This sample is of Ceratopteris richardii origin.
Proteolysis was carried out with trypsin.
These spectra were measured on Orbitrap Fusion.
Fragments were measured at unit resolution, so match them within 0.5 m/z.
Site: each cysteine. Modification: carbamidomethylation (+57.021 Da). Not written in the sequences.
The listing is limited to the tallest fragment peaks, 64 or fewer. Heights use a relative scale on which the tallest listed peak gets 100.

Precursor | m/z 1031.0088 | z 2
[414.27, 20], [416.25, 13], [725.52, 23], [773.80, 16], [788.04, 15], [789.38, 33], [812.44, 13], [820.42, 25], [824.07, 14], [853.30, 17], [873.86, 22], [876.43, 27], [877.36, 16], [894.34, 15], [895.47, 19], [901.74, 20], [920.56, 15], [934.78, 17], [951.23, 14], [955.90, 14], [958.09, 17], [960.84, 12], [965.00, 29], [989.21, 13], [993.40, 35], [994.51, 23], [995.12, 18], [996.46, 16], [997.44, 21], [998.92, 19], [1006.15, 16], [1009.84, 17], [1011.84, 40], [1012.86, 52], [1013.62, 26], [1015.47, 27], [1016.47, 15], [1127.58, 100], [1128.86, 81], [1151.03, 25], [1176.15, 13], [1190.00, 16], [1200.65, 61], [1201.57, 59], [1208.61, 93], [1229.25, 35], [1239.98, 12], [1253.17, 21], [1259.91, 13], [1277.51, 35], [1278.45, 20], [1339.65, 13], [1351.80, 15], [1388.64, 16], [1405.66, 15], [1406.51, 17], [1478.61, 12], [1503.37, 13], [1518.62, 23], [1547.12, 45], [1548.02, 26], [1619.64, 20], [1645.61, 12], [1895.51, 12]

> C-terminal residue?
R, that is, arginine.

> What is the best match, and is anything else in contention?
EQAITIQSSGGLSEEDIQR (99%)

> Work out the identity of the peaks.
1277.51: y12, 789.38: y6, 1015.47: b10, 876.43: y7, 1518.62: y14, 997.44: b10-H2O, 1619.64: y15, 1278.45: y12 13C, 414.27: a4, 853.30: b8-H2O, 877.36: y7 13C, 1388.64: y13-NH3, 1405.66: y13, 1016.47: b10 13C, 416.25: y3, 1645.61: b16

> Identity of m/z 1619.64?
The ion observed at m/z 1619.64 is y15. It represents the last 15 residues (TIQSSGGLSEEDIQR), charge 1+.

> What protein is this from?
Uncharacterized protein (KP509_15G007500, A0A8T2T2F8), residues 543 to 561.

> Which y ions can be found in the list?
y3, y6, y7, y12, y13, y14 and y15.